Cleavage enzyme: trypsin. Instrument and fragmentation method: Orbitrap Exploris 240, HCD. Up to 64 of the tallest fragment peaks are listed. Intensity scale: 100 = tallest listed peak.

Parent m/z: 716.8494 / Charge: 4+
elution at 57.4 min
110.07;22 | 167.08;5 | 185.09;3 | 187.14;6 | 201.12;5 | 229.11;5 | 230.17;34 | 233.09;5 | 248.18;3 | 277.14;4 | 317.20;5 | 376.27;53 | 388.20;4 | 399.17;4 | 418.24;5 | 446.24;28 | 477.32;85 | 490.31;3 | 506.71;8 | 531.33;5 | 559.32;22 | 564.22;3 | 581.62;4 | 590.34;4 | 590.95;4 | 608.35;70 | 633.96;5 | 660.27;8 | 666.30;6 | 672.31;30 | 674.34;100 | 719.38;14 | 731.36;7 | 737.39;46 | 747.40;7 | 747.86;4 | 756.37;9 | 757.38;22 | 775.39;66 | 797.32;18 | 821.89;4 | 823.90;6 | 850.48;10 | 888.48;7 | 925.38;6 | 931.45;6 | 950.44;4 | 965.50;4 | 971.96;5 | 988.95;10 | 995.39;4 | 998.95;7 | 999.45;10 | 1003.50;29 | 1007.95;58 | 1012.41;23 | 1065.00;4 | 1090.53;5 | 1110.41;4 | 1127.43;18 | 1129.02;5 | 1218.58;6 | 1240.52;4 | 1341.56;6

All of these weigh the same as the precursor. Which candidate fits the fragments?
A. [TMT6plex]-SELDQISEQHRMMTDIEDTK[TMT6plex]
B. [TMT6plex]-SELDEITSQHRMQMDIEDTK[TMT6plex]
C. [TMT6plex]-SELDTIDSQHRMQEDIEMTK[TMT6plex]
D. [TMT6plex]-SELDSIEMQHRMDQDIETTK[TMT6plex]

C = [TMT6plex]-SELDTIDSQHRMQEDIEMTK[TMT6plex]. Matches (b and y ions) = 6 for A, 6 for B, 26 for C and 8 for D.

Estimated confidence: confident
Peaks accounted for:
* 110.07 = H immonium
* 201.12 = internal LD-CO
* 229.11 = internal LD
* 230.17 = intact tag
* 233.09 = internal MT
* 317.20 = b(1)
* 376.27 = y(1)
* 418.24 = a(2)
* 446.24 = b(2)
* 477.32 = y(2)
* 531.33 = a(3)
* 559.32 = b(3)
* 590.34 = y(3)-H2O
* 590.95 = b(13)+++
* 608.35 = y(3)
* 633.96 = b(14)+++
* 672.31 = b(15)+++
* 674.34 = b(4)
* 719.38 = y(4)-H2O
* 737.39 = y(4)
* 747.40 = a(5)
* 747.86 = b(11)-NH3++
* 756.37 = b(11)++
* 757.38 = b(5)-H2O
* 775.39 = b(5)
* 821.89 = b(12)++
* 823.90 = y(11)++
* 850.48 = y(5)
* 888.48 = b(6)
* 931.45 = y(13)++
* 950.44 = b(14)++
* 965.50 = y(6)
* 988.95 = y(14)++
* 998.95 = b(15)-H2O++
* 999.45 = b(15)-NH3++
* 1003.50 = b(7)
* 1007.95 = b(15)++
* 1090.53 = b(8)
* 1129.02 = b(17)++
* 1218.58 = b(9)